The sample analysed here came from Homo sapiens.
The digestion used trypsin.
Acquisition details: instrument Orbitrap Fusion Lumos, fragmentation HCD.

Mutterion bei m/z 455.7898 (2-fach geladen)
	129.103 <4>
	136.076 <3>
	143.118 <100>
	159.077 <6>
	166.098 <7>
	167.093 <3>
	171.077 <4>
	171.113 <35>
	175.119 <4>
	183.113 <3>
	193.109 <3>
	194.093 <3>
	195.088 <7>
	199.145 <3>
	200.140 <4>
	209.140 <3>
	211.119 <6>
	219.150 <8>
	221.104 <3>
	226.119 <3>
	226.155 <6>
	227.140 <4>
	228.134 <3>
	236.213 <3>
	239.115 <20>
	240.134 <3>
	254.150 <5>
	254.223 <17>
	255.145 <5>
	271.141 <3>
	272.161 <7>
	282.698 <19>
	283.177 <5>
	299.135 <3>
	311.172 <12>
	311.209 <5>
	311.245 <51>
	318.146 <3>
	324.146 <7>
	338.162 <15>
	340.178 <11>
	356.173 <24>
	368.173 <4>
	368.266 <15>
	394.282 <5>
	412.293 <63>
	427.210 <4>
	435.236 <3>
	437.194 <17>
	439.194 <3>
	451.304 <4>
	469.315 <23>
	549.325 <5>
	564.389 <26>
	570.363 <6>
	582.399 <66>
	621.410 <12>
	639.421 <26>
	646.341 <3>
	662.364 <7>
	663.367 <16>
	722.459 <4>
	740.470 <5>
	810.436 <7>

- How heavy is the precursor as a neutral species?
  It is 909.565 Da, since (m/z − 1.00728) × 2 gives that value.

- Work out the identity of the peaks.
    143.118 a2
  159.077 internal-TG
  171.113 b2
  226.155 y4-H2O++
  254.150 b3-H2O
  272.161 b3
  282.698 y5-H2O++
  311.172 b4-H2O
  311.209 y6-H2O++
  451.304 y4-H2O
  469.315 y4
  564.389 y5-H2O
  582.399 y5
  621.410 y6-H2O
  639.421 y6
  722.459 y7-H2O
  740.470 y7

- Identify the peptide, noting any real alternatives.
  GLTGIK[+4.0251]GEK[+4.0251] - probable, 85%

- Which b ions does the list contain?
  b2 and b3.